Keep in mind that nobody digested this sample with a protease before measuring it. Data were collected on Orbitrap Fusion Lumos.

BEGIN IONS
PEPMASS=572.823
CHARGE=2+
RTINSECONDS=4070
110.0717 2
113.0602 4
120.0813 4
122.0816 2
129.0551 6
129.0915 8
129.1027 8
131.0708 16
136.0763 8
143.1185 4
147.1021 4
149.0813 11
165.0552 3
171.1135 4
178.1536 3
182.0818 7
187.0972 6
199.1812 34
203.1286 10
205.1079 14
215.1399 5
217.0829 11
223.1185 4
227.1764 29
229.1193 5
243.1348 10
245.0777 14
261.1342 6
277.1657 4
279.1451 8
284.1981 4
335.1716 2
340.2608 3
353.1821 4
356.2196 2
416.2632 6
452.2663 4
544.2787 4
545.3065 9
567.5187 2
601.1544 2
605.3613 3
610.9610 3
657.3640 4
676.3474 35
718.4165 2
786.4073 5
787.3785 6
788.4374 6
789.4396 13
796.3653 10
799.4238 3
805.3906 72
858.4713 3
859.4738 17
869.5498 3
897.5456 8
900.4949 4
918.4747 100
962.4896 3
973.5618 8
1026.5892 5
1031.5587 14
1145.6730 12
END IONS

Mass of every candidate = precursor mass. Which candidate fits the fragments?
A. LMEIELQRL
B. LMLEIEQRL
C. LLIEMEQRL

The answer is C. Match counts for b and y ions: 2 for A, 3 for B and 8 for C.

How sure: 99%
Assigned peaks:
mz,ion
199.1812,a2
215.1399,int IE-CO
227.1764,b2
243.1348,int IE
340.2608,b3
356.2196,int LIE
416.2632,y3
545.3065,y4
676.3474,y5
787.3785,y6-H2O
805.3906,y6
918.4747,y7
1031.5587,y8
Probably co-isolated: DELEIKAYY (2+), giving y1 182.0818, b2 245.0777, y4 544.2787, y5 657.3640, y6 786.4073, b7 799.4238, b8 962.4896